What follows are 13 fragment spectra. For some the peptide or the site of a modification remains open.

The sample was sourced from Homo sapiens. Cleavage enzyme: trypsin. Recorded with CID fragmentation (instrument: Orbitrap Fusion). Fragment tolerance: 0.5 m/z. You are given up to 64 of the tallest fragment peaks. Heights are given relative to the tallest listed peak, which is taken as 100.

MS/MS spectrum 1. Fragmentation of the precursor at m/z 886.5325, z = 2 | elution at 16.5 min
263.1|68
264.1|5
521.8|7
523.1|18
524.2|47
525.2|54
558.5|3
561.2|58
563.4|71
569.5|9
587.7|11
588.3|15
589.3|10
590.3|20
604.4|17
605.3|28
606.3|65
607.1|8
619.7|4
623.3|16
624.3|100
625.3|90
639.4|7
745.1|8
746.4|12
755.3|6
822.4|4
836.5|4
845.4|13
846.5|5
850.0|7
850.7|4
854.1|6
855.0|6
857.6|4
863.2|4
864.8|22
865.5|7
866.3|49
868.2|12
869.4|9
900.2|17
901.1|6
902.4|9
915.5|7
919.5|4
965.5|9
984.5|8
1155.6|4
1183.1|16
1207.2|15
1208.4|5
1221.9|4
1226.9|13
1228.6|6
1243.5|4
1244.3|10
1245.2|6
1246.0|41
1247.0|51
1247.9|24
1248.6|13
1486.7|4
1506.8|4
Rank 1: no reliable match

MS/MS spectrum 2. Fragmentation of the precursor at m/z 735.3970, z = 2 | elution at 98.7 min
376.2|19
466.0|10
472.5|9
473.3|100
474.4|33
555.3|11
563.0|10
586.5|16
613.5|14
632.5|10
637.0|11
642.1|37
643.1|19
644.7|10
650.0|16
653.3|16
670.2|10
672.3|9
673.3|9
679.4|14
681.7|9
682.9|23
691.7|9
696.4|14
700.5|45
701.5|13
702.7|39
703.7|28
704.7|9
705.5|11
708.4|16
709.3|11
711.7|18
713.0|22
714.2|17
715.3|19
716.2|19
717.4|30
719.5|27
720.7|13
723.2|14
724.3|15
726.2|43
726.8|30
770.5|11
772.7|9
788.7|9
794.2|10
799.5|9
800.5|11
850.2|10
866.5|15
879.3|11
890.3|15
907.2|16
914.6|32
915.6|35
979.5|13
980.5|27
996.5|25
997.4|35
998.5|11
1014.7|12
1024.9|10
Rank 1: unidentified

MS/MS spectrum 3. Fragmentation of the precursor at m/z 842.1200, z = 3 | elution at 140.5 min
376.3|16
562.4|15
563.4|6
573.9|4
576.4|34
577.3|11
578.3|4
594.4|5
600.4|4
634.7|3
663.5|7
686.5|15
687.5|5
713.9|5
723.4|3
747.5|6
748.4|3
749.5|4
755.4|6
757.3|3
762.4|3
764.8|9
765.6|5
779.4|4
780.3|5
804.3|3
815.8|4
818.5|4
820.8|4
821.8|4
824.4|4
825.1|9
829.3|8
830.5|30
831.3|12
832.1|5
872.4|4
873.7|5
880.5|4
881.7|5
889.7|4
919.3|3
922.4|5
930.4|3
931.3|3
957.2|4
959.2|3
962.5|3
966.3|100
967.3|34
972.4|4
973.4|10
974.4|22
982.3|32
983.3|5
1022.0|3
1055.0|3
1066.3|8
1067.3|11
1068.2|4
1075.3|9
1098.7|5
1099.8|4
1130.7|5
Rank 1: not identified

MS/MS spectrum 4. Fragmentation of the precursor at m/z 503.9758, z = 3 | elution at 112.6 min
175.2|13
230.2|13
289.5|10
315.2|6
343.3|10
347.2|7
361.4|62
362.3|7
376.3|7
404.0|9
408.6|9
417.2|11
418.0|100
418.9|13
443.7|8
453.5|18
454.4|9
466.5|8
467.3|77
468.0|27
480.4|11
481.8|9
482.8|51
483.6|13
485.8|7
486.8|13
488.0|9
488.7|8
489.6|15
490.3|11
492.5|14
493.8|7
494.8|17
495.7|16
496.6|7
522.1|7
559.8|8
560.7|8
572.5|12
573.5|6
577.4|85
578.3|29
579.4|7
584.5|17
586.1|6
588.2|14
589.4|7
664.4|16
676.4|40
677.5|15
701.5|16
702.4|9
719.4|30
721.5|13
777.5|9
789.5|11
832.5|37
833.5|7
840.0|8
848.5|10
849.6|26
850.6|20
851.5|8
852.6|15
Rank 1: (tmt)-IIQHLVPASFR [0.80]
Fragment ions: 418.0 (b5 2+), 577.4 (y5), 467.3 (b6 2+), 361.4 (b4 2+), 676.4 (y6), 578.3 (y5 iso1), 584.5 (b3 or y10 2+), 677.5 (y6 iso1), 721.5 (b4), 175.2 (y1), 480.4 (y4), 789.5 (y7), 289.5 (y5 2+), 343.3 (b1), 586.1 (b9-H2O 2+)

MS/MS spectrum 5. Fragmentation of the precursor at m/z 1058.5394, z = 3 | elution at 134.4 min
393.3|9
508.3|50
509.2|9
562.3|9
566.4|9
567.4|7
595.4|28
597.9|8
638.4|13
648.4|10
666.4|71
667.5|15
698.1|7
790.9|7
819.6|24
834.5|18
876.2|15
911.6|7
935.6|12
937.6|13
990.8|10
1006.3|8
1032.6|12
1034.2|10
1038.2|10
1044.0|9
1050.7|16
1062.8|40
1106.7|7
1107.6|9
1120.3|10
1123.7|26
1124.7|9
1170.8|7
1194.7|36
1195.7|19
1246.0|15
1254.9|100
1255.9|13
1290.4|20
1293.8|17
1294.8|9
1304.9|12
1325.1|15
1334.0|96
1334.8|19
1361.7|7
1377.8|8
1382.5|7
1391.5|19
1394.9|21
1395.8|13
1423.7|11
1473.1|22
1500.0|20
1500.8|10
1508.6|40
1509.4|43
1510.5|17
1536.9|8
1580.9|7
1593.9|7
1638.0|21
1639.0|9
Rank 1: no confident match

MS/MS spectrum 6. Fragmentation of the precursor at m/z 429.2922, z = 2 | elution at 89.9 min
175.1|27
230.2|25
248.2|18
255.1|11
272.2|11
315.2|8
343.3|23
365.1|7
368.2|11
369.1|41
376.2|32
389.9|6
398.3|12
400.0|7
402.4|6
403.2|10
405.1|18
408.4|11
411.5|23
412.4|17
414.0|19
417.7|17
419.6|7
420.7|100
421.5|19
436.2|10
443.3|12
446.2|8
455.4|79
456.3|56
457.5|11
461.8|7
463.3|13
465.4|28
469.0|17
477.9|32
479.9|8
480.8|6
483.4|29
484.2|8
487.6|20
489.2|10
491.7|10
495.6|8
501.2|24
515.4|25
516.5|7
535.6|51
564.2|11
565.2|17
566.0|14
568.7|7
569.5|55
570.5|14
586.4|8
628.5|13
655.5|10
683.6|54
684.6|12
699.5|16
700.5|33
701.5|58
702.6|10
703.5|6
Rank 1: no reliable match

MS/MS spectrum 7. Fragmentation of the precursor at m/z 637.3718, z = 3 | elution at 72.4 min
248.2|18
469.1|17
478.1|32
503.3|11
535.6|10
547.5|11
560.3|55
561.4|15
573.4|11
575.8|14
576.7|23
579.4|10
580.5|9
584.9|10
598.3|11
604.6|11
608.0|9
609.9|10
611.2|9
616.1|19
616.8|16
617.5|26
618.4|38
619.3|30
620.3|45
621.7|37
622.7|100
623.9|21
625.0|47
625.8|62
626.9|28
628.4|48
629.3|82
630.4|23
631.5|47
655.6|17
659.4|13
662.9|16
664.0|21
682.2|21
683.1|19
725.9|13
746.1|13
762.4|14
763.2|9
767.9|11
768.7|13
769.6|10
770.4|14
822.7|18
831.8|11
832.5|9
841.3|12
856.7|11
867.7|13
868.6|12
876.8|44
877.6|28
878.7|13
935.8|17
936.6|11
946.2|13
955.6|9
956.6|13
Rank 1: none found

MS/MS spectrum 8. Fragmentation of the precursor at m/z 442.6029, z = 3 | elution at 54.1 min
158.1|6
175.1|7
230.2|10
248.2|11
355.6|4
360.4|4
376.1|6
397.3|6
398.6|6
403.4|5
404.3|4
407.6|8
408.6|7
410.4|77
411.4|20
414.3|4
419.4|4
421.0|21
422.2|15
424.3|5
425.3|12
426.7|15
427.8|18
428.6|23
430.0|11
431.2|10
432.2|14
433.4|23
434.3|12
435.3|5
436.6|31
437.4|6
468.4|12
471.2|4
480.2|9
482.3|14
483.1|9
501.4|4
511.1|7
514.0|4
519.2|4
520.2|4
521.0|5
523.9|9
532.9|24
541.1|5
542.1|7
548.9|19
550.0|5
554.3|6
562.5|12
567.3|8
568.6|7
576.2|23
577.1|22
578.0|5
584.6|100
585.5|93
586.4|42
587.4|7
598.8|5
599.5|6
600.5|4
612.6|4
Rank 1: not identified

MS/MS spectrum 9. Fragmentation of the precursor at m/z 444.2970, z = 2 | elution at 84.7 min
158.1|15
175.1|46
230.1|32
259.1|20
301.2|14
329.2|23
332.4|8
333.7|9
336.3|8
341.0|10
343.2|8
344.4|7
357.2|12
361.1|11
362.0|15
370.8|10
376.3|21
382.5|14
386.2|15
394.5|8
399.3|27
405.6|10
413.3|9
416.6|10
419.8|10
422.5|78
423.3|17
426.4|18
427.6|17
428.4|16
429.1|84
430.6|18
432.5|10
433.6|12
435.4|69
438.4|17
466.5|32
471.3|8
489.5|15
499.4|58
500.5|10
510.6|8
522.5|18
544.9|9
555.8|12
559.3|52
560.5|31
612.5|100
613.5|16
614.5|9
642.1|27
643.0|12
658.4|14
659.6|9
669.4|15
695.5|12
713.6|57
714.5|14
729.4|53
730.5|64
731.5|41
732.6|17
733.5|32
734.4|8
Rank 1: no peptide assigned

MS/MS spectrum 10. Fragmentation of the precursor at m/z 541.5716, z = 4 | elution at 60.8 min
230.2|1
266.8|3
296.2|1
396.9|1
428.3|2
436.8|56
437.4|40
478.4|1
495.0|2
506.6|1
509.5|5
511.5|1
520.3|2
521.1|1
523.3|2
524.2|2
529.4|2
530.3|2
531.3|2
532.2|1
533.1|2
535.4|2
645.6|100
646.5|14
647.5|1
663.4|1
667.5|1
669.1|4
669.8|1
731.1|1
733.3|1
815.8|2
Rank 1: unknown

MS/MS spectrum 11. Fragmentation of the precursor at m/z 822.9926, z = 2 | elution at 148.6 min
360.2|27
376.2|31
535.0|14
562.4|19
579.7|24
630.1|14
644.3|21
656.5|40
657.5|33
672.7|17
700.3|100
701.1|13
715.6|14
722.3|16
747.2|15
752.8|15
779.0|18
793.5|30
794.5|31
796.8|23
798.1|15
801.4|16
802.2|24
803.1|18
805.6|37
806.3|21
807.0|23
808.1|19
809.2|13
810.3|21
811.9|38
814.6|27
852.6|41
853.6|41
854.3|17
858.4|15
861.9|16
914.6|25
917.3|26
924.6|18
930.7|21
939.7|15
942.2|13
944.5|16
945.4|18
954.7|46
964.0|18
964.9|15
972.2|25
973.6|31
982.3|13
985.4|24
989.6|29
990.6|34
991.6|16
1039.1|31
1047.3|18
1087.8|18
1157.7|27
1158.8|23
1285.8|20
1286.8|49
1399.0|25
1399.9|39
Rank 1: unidentified

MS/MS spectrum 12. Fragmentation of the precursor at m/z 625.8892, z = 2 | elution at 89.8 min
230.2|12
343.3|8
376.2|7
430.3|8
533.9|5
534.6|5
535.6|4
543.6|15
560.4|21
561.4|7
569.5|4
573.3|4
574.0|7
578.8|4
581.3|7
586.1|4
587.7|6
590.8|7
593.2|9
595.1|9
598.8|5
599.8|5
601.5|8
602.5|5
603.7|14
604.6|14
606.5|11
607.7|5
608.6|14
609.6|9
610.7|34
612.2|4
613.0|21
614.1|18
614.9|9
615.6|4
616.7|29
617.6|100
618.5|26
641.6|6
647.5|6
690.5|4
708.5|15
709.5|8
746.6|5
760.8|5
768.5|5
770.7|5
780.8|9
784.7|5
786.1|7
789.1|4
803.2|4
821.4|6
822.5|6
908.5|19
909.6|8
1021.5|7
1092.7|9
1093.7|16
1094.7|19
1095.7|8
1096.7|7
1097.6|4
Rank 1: (tmt)-LSLSSGTK(tmt) [0.55]
Fragment ions: 616.7 (p-H2O 2+), 908.5 (y7), 543.6 (b3), 708.5 (y5), 909.6 (y7 iso1), 430.3 (b2), 709.5 (y5 iso1), 343.3 (b1), 376.2 (y1), 821.4 (y6), 746.6 (a6), 690.5 (y5-H2O)

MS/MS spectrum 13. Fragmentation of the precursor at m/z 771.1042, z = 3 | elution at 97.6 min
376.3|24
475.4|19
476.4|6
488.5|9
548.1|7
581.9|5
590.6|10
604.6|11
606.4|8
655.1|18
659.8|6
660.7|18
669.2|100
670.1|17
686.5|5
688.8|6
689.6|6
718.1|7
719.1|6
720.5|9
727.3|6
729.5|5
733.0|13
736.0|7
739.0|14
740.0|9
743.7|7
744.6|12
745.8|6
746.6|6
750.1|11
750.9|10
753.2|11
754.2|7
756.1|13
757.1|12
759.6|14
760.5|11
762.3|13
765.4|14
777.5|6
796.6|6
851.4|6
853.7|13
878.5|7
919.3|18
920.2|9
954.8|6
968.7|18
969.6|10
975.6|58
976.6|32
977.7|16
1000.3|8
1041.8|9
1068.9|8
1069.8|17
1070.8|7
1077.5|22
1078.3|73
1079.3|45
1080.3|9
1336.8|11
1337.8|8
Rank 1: not identified